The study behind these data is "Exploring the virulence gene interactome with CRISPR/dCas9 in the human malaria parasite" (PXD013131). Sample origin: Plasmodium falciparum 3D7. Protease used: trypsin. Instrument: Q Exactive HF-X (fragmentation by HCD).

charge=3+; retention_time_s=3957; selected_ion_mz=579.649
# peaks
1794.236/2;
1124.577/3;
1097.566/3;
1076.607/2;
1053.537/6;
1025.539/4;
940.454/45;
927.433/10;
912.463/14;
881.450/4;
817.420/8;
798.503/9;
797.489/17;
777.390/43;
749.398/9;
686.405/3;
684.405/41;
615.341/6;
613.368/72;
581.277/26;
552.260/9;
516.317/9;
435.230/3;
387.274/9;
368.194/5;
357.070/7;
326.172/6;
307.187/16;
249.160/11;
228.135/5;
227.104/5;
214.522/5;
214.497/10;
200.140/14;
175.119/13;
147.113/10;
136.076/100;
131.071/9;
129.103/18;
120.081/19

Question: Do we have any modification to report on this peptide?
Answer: No modification to report.

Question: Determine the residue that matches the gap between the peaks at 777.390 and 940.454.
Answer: Observed 163.064, residue mass 163.063, matched to tyrosine (Y).

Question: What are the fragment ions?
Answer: y1 = 175.12, y3 = 387.27, y4 = 516.32, y5 = 613.37, y5^2 = 307.19, y6 = 684.41, y7 = 797.49, b7 = 777.39, b8 = 940.45, b9 = 1053.54, b10 = 1124.58, b3-NH3 = 368.19, a7 = 749.40, a8 = 912.46, a9 = 1025.54, int(PE) = 227.10, int(PEV) = 326.17, imm Y = 136.08

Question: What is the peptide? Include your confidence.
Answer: {"DRLGTAYYIAPEVLR": 0.99}

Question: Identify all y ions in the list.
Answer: y1, y3, y4, y5, y6 and y7.

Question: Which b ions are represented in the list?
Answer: b7, b8, b9 and b10.

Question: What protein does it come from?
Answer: Calcium-dependent protein kinase 1 (CDPK1, P62344), residues 227 to 241.